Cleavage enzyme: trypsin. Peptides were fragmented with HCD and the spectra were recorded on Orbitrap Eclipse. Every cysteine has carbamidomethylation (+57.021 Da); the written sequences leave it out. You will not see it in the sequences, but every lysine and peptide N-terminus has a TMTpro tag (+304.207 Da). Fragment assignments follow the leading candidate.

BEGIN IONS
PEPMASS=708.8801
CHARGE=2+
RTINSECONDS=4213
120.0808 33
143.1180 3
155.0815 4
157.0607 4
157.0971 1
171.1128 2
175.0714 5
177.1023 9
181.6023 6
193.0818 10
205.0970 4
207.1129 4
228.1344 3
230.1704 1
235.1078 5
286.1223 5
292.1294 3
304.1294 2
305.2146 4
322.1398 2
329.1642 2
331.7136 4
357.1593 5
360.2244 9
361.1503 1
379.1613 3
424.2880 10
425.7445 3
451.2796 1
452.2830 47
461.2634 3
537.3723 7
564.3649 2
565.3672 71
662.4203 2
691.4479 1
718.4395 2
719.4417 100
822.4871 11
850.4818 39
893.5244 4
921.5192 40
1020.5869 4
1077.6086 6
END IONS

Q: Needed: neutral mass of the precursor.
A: Using (m/z − 1.00728) × 2, the mass is 1415.746 Da.

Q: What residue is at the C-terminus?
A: S, serine.

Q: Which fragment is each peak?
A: y2 (193.0818); b1 (452.2830); b2 (565.3672); b3 (662.4203); b4 (719.4417); b5 (850.4818); b6 (921.5192); b7 (1020.5869); b8 (1077.6086); y2-H2O (175.0714); y3-H2O (322.1398); y4-H2O (379.1613); a1 (424.2880); a2 (537.3723); a4 (691.4479); a5 (822.4871); a6 (893.5244); internal-AV-CO (143.1180); internal-PG (155.0815); internal-VG (157.0971); internal-AV (171.1128); internal-GF-CO (177.1023); internal-GF (205.0970); internal-FS-CO (207.1129); internal-AVG (228.1344); internal-FS (235.1078); internal-PGM (286.1223); internal-GFS (292.1294); internal-PGMA (357.1593); imm(F) (120.0808); whole tag (305.2146)

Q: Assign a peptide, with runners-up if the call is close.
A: FLPGMAVGFSS
Estimated probability: 0.99

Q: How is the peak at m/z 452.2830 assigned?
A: The signal at m/z 452.2830 corresponds to b1, namely the first residue (F), charge 1+.

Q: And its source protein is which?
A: Spermidine synthase (Srm, Q64674), residues 136 to 146.